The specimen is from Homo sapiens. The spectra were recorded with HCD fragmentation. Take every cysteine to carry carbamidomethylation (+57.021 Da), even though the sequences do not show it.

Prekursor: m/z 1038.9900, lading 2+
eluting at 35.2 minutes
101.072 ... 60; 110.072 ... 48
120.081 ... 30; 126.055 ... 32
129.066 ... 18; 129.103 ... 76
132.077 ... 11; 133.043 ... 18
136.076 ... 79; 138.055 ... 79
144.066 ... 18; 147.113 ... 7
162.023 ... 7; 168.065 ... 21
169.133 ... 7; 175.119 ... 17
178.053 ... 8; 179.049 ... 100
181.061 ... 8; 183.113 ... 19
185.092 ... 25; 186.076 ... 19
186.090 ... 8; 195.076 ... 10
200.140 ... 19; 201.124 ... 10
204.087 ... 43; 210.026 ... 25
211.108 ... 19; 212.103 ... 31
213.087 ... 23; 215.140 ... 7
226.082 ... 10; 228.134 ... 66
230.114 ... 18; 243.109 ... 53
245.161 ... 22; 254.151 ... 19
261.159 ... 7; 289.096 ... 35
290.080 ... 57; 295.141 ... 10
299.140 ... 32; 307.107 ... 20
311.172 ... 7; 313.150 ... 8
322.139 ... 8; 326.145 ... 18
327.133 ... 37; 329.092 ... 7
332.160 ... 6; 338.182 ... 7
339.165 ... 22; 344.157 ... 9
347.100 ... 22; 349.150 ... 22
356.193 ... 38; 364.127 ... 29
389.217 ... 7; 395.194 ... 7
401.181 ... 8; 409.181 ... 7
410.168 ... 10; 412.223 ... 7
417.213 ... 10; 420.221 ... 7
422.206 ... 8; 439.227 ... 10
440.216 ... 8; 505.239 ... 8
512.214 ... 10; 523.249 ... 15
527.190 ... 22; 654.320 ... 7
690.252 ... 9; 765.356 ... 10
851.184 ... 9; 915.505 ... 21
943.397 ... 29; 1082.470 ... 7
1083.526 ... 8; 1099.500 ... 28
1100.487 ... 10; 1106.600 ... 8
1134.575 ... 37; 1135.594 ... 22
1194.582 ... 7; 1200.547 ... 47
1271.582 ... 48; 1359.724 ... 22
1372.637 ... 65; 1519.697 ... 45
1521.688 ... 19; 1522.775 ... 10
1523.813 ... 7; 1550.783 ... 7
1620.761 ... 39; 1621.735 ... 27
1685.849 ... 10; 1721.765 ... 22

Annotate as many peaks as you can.
101.07 is imm Q; 120.08 is imm F; 133.04 is imm C(cam); 136.08 is imm Y; 179.05 is y1; 200.14 is a2; 211.11 is b2-NH3; 212.10 is internal QT-H2O; 228.13 is b2; 230.11 is internal QT; 243.11 is internal NQ; 254.15 is internal PGV; 289.10 is y2-H2O; 290.08 is y2-NH3; 299.14 is internal YY-CO; 307.11 is y2; 326.15 is internal NQT-H2O; 327.13 is internal YY; 338.18 is b3-H2O; 339.17 is b3-NH3; 344.16 is internal NQT; 347.10 is y3-NH3; 349.15 is internal YGQ; 356.19 is b3; 364.13 is y3; 417.21 is internal PGVY; 439.23 is b4-H2O; 440.22 is b4-NH3; 512.21 is internal YYGQ; 527.19 is y4; 690.25 is y5; 943.40 is y8; 1082.47 is y9-NH3; 1099.50 is y9; 1106.60 is a10; 1134.58 is b10; 1200.55 is y10; 1271.58 is y11; 1372.64 is y12; 1519.70 is y13; 1550.78 is b14; 1620.76 is y14; 1721.77 is y15

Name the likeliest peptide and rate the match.
LNQTTFTATRPGVYYGQC
Confidence: 99%

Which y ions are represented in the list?
y1, y2, y3, y4, y5, y8, y9, y10, y11, y12, y13, y14 and y15.

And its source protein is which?
Cytochrome c oxidase subunit 2 (MT-CO2, P00403), residues 179 to 196.

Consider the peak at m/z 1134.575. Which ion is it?
The ion b10 accounts for m/z 1134.575: the first 10 residues (LNQTTFTATR), charge 1+.